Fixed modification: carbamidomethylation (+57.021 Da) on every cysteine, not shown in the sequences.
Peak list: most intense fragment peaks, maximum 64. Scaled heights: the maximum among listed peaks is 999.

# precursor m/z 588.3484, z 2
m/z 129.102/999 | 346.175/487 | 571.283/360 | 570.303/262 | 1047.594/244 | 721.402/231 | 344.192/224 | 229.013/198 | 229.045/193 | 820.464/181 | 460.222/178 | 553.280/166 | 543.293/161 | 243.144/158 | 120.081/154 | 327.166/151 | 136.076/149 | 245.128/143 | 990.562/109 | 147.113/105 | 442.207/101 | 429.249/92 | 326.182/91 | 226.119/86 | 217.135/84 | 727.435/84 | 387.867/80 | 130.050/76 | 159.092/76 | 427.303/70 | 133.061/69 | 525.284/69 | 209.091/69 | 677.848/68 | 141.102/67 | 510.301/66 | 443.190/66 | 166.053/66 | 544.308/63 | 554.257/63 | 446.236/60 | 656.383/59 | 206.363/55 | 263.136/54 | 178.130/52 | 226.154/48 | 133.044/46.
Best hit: KGGLVGFSRALA
Assignment confidence: very likely, 90%
Runners-up: none found
Modifications: none; Molecular formula: C53H90N16O14; Monoisotopic mass: 1174.6822 Da; Precursor error: +0.0 ppm; Explained intensity: 17%; Cleavages seen: 5 of 11; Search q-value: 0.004; Protein: 3-oxoacyl-[acyl-carrier-protein] reductase (CBR4, Q8N4T8); Residues: 152-163; Protein's organism: Homo sapiens; Neutral mass: 1174.682 Da
Assigned peaks: 1047.594 [y(11)] | 721.402 [y(7)] | 820.464 [y(8)] | 243.144 [b(3)] | 120.081 [imm. F] | 990.562 [y(10)] | 226.119 [b(3)-NH3]

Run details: Species sampled: Homo sapiens. The sample: material: frontal cortex; clinical group: Alzheimer's disease. The digesting enzyme was Lys-N. Spectra were recorded on Orbitrap Eclipse using HCD fragmentation.